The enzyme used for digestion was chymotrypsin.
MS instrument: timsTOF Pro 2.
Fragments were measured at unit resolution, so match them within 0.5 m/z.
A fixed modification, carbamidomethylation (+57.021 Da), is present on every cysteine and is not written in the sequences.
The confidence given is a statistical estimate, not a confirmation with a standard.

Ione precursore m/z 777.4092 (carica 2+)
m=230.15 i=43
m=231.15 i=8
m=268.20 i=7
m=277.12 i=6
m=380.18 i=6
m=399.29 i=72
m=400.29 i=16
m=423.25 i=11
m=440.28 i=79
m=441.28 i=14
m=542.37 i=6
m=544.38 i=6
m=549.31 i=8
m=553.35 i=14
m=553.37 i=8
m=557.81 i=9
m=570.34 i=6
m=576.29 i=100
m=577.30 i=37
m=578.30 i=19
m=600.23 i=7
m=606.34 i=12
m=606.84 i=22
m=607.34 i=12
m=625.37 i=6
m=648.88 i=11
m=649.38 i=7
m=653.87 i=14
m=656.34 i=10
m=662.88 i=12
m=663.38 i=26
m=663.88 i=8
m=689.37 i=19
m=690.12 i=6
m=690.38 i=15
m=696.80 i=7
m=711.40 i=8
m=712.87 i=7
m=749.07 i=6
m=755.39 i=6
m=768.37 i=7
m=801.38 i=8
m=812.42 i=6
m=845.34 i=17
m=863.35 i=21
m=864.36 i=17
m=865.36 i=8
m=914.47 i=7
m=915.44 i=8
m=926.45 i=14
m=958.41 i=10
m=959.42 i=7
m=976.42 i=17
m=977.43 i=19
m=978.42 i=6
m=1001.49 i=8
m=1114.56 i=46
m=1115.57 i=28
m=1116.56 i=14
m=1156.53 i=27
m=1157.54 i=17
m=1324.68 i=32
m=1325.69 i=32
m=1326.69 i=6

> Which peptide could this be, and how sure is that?
LEGEESRISLPLPN
Reliability: 99%
Also possible: n/a

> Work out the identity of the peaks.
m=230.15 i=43 [y2]
m=231.15 i=8 [n/a]
m=268.20 i=7 [n/a]
m=277.12 i=6 [n/a]
m=380.18 i=6 [n/a]
m=399.29 i=72 [n/a]
m=400.29 i=16 [n/a]
m=423.25 i=11 [y4-17]
m=440.28 i=79 [y4]
m=441.28 i=14 [y4 iso1]
m=542.37 i=6 [n/a]
m=544.38 i=6 [n/a]
m=549.31 i=8 [n/a]
m=553.35 i=14 [y5]
m=553.37 i=8 [n/a]
m=557.81 i=9 [b10^2]
m=570.34 i=6 [n/a]
m=576.29 i=100 [n/a]
m=577.30 i=37 [n/a]
m=578.30 i=19 [n/a]
m=600.23 i=7 [n/a]
m=606.34 i=12 [b11^2]
m=606.84 i=22 [n/a]
m=607.34 i=12 [n/a]
m=625.37 i=6 [n/a]
m=648.88 i=11 [n/a]
m=649.38 i=7 [n/a]
m=653.87 i=14 [n/a]
m=656.34 i=10 [y12^2]
m=662.88 i=12 [b12^2]
m=663.38 i=26 [n/a]
m=663.88 i=8 [n/a]
m=689.37 i=19 [n/a]
m=690.12 i=6 [n/a]
m=690.38 i=15 [n/a]
m=696.80 i=7 [n/a]
m=711.40 i=8 [b13^2]
m=712.87 i=7 [n/a]
m=749.07 i=6 [n/a]
m=755.39 i=6 [n/a]
m=768.37 i=7 [p-18^2]
m=801.38 i=8 [b7]
m=812.42 i=6 [n/a]
m=845.34 i=17 [n/a]
m=863.35 i=21 [n/a]
m=864.36 i=17 [n/a]
m=865.36 i=8 [n/a]
m=914.47 i=7 [b8]
m=915.44 i=8 [n/a]
m=926.45 i=14 [n/a]
m=958.41 i=10 [n/a]
m=959.42 i=7 [n/a]
m=976.42 i=17 [n/a]
m=977.43 i=19 [n/a]
m=978.42 i=6 [n/a]
m=1001.49 i=8 [b9]
m=1114.56 i=46 [b10]
m=1115.57 i=28 [b10 iso1]
m=1116.56 i=14 [n/a]
m=1156.53 i=27 [n/a]
m=1157.54 i=17 [n/a]
m=1324.68 i=32 [b12]
m=1325.69 i=32 [b12 iso1]
m=1326.69 i=6 [n/a]